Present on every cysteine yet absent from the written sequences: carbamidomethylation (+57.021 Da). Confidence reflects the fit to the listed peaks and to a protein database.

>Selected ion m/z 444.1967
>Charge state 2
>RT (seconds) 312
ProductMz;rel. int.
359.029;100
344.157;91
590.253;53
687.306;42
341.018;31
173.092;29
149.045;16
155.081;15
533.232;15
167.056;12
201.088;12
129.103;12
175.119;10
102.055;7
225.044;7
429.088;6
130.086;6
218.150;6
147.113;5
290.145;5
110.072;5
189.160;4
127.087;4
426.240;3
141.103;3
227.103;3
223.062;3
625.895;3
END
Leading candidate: AEPGGGEDR (prob. 0.98)
Modified residues: none | Elemental formula: C34H54N12O16 | Mass error: +0.9 ppm | Backbone bonds with an ion: 5 of 8 | Precursor neutral mass: 886.379 Da
Peak annotations: y1 +R 175.119, y2 +D 290.145, y5 +GGE 533.232, y6 +G 590.253, y7 +P 687.306, y7(2+) 344.157, b2 +AE 201.088, a2 173.092, internal PG-CO 127.087, internal PG 155.081, internal EP 227.103, imm(E) 102.055

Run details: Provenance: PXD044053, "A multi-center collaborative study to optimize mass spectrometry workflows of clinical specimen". The sample originates from Homo sapiens. The enzyme used for digestion was trypsin. MS2 fragmentation method: HCD.